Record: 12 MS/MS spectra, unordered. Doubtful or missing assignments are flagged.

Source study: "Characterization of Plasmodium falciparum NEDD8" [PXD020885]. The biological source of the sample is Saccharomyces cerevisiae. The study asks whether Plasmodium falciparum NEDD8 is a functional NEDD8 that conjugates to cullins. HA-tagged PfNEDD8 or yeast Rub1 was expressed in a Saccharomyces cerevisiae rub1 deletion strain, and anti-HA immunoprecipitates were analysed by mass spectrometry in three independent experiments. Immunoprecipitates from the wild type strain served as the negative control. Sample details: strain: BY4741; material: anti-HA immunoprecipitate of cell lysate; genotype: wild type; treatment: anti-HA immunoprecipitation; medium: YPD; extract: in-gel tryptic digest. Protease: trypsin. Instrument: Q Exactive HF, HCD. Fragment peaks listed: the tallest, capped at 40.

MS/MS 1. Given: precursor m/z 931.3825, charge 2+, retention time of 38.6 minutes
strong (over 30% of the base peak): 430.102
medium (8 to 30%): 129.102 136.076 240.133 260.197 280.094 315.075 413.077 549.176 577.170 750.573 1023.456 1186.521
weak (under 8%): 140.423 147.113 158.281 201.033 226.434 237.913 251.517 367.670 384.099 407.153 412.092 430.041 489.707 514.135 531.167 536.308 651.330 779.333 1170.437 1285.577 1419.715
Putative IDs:
  C(+39.99)GNDFVYNEEDFEKL (75%)
Peak labels: imm Y (136.076), b2 (201.033), y2 (260.197), b3 (315.075), internal YNE (407.153), b4-H2O (412.092), b4-NH3 (413.077), b4 (430.102), y4 (536.308), a5 (549.176), b5 (577.170), y5 (651.330), y8 (1023.456), y9 (1186.521), y10 (1285.577)

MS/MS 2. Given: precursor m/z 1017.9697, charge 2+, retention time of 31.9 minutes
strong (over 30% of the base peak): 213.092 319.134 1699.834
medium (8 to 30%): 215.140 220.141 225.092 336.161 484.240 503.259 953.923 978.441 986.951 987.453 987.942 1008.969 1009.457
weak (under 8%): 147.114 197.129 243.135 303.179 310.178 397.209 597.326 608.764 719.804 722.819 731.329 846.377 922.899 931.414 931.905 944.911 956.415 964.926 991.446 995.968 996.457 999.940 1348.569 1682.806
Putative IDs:
  ELTTEIDNNIEQISSYK + a potassium ion in place of a proton (+37.956 Da) (site open) (90%)
Organism: Homo sapiens
Peak labels: y1 (147.114), a2 (215.140), b2 (243.135), y2 (310.178), y3 (397.209), y4 (484.240), y5 (597.326), y10-NH3++ (608.764), y12-NH3++ (722.819), y12++ (731.329), y14++ (846.377), y8-H2O (987.453), p-H2O++ (1008.969), p-NH3++ (1009.457), y11 (1348.569)

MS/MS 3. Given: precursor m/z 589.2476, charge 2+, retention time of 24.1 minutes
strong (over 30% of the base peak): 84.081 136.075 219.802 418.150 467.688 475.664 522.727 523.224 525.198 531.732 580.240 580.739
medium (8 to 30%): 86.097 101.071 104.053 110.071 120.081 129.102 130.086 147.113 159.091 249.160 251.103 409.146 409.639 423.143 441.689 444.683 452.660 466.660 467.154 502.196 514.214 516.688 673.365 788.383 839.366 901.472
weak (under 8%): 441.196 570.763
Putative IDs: no reliable match

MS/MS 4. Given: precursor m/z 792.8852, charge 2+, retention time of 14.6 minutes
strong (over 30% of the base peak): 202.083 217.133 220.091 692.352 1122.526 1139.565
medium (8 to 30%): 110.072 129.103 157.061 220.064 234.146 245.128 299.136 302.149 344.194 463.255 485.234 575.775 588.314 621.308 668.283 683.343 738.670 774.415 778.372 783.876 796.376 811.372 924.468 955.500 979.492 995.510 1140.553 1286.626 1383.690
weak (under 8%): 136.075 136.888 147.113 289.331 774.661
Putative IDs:
  SNPFGSAKPVDTQSK + a sodium ion in place of a proton (+21.982 Da) (site open) (90%)
Organism: Saccharomyces cerevisiae
Peak labels: y1-H2O (129.103), y1 (147.113), b2 (202.083), internal PF-CO (217.133), y2 (234.146), internal PF (245.128), b3 (299.136), internal PFG (302.149), y3-H2O (344.194), y4 (463.255), internal PFGSAK (588.314), y13-H2O++ (683.343), y13++ (692.352), y7-H2O (778.372), p-H2O++ (783.876), y7 (796.376), y8 (924.468), y9 (995.510), b11 (1122.526), y11 (1139.565), y12 (1286.626), y13 (1383.690)

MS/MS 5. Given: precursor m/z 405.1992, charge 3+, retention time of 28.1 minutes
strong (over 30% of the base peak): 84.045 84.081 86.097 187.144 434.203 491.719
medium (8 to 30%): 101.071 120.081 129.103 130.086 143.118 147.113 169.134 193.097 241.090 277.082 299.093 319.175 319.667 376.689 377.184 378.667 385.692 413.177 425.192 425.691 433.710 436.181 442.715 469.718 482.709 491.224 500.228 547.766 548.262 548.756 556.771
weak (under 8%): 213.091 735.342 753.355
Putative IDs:
  TLKDTVQNEK, carrying a potassium ion in place of a proton (+37.956 Da) at an undetermined site (90%)
Organism: Saccharomyces cerevisiae
Peak labels: imm Q-NH3 (84.045), imm K-NH3 (84.081), imm L/I (86.097), imm Q (101.071), y1-H2O (129.103), y1-NH3 (130.086), y1 (147.113), a2 (187.144), y6++ (378.667), y7++ (436.181), y8-H2O++ (491.224), y8-NH3++ (491.719), y8++ (500.228), y9-H2O++ (547.766), y9-NH3++ (548.262), y9++ (556.771)

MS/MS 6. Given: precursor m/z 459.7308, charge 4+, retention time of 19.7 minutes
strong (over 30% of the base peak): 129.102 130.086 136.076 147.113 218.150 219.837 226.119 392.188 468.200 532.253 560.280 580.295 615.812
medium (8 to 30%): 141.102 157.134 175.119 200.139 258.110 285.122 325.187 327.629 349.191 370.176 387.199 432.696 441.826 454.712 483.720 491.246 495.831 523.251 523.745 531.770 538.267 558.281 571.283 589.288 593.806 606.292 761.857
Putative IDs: unassigned

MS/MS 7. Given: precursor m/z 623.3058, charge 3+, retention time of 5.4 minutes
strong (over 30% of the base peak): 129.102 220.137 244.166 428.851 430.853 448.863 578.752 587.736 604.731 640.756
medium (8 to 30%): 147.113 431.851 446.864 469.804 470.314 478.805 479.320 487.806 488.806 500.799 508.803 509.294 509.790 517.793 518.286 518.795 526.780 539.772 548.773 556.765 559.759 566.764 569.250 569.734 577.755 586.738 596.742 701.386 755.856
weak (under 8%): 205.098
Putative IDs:
  KQTPTEEESHSATPTPK (70%)
Peak labels: y1-H2O (129.102), y1 (147.113), y2 (244.166), y7 (701.386), y14++ (755.856)

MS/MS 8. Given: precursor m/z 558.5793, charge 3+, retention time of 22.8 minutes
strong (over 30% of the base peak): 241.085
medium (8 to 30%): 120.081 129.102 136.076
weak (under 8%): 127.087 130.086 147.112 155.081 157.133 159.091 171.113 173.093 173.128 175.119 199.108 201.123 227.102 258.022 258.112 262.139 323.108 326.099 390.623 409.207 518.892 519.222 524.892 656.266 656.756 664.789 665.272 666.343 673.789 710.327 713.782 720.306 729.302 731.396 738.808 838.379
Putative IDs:
  TPEVDDEALEKFDK and a calcium ion in place of two protons (+37.947 Da), position not fixed by the fragments (40%)
Peak labels: imm F (120.081), y1-H2O (129.102), y1-NH3 (130.086), y1 (147.112), a2 (171.113), b2 (199.108), y2 (262.139), y3 (409.207), y13+++ (524.892), y11-H2O++ (664.789), y11-NH3++ (665.272), y5 (666.343), y11++ (673.789), y12-H2O++ (729.302)

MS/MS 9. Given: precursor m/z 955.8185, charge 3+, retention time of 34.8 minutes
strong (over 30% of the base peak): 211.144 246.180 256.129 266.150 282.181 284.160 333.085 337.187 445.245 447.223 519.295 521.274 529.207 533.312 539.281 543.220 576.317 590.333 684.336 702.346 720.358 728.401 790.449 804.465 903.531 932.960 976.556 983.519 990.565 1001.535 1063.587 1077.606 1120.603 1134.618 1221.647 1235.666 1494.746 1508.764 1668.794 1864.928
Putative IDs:
  TTAPSVYPLAPVC(+71.04)GDTTGSSVTLGC(+57.02)LVK (40%)
Peak labels: internal PL (211.144), y2 (246.180), b3-H2O (256.129), internal PSV-H2O (266.150), internal PLA (282.181), internal PSV (284.160), internal YPLA (445.245), internal PSVY (447.223), y4 (519.295), b6-H2O (539.281), internal PVC(+71.04)GD (543.220), y5 (576.317), b7-H2O (702.346), b7 (720.358), y7 (790.449), y18++ (932.960), y9 (976.556), b10-H2O (983.519), b10 (1001.535), y10 (1063.587), y11 (1120.603), y12 (1221.647), y15 (1494.746), y16 (1668.794), y18 (1864.928)

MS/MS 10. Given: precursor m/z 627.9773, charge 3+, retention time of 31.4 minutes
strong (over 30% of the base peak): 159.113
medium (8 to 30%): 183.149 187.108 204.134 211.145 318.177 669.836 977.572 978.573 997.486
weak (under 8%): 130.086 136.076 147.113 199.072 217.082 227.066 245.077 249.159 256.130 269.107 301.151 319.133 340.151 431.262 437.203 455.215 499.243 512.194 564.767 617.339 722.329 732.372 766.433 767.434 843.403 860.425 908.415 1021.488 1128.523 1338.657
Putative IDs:
  SVS(+27.99)ELPIMHQDWLNGK (60%)
  (+27.99)-SVSELPIMHQDWLNGK (10%)
Localization is not certain.
Peak labels (top candidate): y1-NH3 (130.086), y1 (147.113), a2 (159.113), internal LP-CO (183.149), b2 (187.108), y2 (204.134), internal LP (211.145), internal S(+27.99)E-CO (217.082), internal S(+27.99)E-H2O (227.066), internal S(+27.99)E (245.077), internal MH (269.107), y3-NH3 (301.151), y3 (318.177), y4 (431.262), internal S(+27.99)ELP (455.215), y8++ (499.243), internal MHQD (512.194), y9++ (564.767), y5 (617.339), y11++ (669.836), internal PIMHQD (722.329), y6 (732.372), y7-NH3 (843.403), y7 (860.425), y8 (997.486), y9 (1128.523), y11 (1338.657)

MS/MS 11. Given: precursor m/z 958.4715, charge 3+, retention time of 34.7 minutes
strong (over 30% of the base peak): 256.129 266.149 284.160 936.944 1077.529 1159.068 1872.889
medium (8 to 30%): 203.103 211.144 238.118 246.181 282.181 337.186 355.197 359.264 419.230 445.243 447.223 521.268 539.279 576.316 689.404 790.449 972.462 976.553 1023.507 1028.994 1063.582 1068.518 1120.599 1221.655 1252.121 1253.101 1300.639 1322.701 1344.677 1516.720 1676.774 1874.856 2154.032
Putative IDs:
  TTAPSVYPLAPVC(+57.02)GDTTGSSVTLGC(+57.02)LVK and a sodium ion in place of a proton (+21.982 Da), position not fixed by the fragments (90%)
Peak labels: b2 (203.103), internal PL (211.144), y2 (246.181), b3-H2O (256.129), internal PSV-H2O (266.149), internal PLA (282.181), internal PSV (284.160), internal APSV (355.197), y3 (359.264), internal YPLA (445.243), internal PSVY (447.223), b6-H2O (539.279), y5 (576.316), y6 (689.404), y7 (790.449), y18++ (936.944), y19++ (972.462), y9 (976.553), y20++ (1028.994), y10 (1063.582), y21-H2O++ (1068.518), y21++ (1077.529), y11 (1120.599), y22++ (1159.068), y12 (1221.655), y24++ (1252.121), y25++ (1300.639), y13 (1322.701), y15 (1516.720), y16 (1676.774), y18 (1872.889), y21 (2154.032)

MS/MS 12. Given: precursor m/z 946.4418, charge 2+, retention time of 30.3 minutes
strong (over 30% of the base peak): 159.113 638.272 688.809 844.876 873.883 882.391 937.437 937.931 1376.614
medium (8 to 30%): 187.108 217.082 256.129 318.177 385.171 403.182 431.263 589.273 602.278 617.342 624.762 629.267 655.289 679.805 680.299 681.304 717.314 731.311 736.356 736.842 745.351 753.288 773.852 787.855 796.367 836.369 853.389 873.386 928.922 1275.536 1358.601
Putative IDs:
  SVSELPIMHQDWLNGK, carrying a potassium ion in place of a proton (+37.956 Da) at an undetermined site (90%)
Peak labels: a2 (159.113), b2 (187.108), internal SE (217.082), b3-H2O (256.129), y3 (318.177), b4-H2O (385.171), b4 (403.182), y4 (431.263), y5 (617.342), b11-H2O++ (629.267), b11++ (638.272), y11-H2O++ (679.805), y11-NH3++ (680.299), y11++ (688.809), b12++ (731.311), y12-H2O++ (736.356), y12-NH3++ (736.842), y12++ (745.351), y6-NH3 (753.288), b13++ (787.855), b14-NH3++ (836.369), b14++ (844.876), y14++ (853.389), b15++ (873.386), b15++ isotope (873.883), p-H2O++ (937.437), p-NH3++ (937.931), b11 (1275.536), y11-H2O (1358.601), y11 (1376.614)